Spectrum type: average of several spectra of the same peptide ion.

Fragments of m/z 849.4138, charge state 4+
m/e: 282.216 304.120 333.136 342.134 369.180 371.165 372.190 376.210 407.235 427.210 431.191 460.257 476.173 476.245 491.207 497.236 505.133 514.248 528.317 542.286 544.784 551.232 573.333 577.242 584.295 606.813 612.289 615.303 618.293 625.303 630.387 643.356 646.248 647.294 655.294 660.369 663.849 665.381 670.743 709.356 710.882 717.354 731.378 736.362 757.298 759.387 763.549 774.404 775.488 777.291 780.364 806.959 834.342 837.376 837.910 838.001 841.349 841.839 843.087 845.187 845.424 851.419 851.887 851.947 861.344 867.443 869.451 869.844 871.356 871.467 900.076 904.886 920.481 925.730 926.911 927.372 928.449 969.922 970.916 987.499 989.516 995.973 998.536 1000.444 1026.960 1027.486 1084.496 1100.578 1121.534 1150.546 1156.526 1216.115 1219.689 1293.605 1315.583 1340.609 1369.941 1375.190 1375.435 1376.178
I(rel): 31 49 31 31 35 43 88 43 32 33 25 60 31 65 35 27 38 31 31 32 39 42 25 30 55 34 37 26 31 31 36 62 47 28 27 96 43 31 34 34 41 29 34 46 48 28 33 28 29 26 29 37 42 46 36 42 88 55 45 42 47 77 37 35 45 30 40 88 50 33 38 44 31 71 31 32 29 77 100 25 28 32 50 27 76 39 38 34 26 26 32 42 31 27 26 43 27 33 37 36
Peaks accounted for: 577.242 (y5), 431.191 (y7++), 757.298 (y12++), 841.349 (y14++), 869.844 (y15++), 969.922 (y17++), 460.257 (b4), 573.333 (b5), 660.369 (b6), 987.499 (b9), 861.344 (y15-NH3++), 372.190 (b3-NH3), 643.356 (b6-NH3), 841.839 (y14++ iso1)
Ranked matches:
1. QLFALSPTEVGSLISLGPAESC[Carbamidomethyl]EFFHDPSMK, probability 90%
Elemental formula: C152H232N36O48S2
Order not fixed by the main ion series: Q1-A4, P7-E9, V10-I14, S15-L16, P18-A19, E20-F24, F25-H26, D27-K31

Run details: Sample from Zea mays. Acquired with CID fragmentation.